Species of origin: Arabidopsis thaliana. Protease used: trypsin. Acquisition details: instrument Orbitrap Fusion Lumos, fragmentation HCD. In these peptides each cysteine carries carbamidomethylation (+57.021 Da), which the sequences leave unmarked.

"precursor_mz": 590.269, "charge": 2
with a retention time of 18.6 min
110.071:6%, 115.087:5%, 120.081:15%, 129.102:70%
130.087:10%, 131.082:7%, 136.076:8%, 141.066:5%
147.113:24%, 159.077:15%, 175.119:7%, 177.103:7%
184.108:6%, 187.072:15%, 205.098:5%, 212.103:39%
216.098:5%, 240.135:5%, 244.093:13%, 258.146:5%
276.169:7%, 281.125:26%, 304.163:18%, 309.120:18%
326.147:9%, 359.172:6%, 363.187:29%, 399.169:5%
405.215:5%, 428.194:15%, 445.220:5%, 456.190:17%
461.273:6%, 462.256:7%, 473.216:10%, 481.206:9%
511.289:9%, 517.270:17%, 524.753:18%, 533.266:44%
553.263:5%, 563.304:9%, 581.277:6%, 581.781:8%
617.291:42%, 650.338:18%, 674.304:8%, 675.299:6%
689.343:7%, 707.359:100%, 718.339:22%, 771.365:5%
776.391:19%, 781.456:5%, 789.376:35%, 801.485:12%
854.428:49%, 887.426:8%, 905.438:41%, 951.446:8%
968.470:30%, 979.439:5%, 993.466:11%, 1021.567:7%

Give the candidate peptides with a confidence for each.
GEGFATPTDER
Confidence: 0.99

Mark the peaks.
120.081 (F immonium); 159.077 (a2); 175.119 (y1); 187.072 (b2); 216.098 (a3); 244.093 (b3); 304.163 (y2); 617.291 (y5); 718.339 (y6); 771.365 (y7-18); 789.376 (y7); 993.466 (y9)
Further peaks fit a co-eluting peptide: GGPNFGSTVSEK, 2+, precursor 590.29. Ions: 147.113 (y1); 212.103 (b3); 326.147 (b4); 363.187 (y3); 462.256 (y4); 473.216 (b5); 563.304 (y5); 650.338 (y6); 707.359 (y7); 854.428 (y8); 968.470 (y9)